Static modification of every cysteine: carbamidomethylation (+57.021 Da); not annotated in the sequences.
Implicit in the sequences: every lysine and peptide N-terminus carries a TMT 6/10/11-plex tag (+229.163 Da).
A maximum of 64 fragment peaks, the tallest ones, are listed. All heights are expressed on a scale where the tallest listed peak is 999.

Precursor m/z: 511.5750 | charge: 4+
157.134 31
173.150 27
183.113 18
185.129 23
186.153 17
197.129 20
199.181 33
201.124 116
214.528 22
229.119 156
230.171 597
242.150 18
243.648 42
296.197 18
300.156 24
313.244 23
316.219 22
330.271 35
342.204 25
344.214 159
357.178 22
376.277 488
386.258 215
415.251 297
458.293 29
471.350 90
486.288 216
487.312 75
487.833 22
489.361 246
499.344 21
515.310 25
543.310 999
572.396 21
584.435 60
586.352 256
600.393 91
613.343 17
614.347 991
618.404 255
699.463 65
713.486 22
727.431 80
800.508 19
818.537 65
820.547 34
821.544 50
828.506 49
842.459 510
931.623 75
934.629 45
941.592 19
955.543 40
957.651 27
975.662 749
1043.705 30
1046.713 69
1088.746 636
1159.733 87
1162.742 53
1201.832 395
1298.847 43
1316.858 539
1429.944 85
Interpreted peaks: {"376.277": "y(1) +K", "489.361": "y(2) +L", "618.404": "y(3) +E", "975.662": "y(4) +K", "1088.746": "y(5) +L", "1201.832": "y(6) +L", "1316.858": "y(7) +D", "1429.944": "y(8) +L", "344.214": "b(1) +N", "415.251": "b(2) +A", "486.288": "b(3) +A", "543.310": "b(4) +G", "614.347": "b(5) +A", "727.431": "b(6) +L", "842.459": "b(7) +D", "955.543": "b(8) +L", "471.350": "y(2)-H2O", "600.393": "y(3)-H2O", "957.651": "y(4)-H2O", "1298.847": "y(7)-H2O", "316.219": "a(1)", "458.293": "a(3)", "586.352": "a(5)", "157.134": "int AL-CO", "185.129": "int AL", "201.124": "int LD-CO", "229.119": "int LD", "242.150": "int GAL", "300.156": "int ALD", "342.204": "int LDL", "357.178": "int GALD", "487.312": "int KE", "584.435": "int LLK", "699.463": "int DLLK", "230.171": "intact tag"}
Possible sequences:
1. NAAGALDLLKELK | 0.99
Formula: C84[13C]12H166N19[15N]3O25
Monoisotopic mass: 2042.2708 Da
Precursor mass error: +0.0 ppm
Intensity explained: 88%
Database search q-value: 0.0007
Source protein: Transcription elongation factor A protein 1 (TCEA1, P23193)
Species: Homo sapiens
Observed mass: 2042.271 Da
Residues whose order the peaks leave open: none

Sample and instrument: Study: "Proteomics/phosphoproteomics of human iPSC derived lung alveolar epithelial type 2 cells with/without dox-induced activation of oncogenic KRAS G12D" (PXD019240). Origin (species): Homo sapiens. Sample conditions: strain: iPSC line with NKX2-1 GFP and SFTPC tdTomato reporters; material: iPSC-derived alveolar epithelial type 2 cells; genotype: doxycycline-inducible KRAS G12D in AAVS1; extract: whole proteome; tmt mix: doxycycline vs vehicle. enzyme=trypsin. Source instrument: Q Exactive HF-X. Where isotope peaks gave a fragment's charge, it was converted to its singly charged m/z.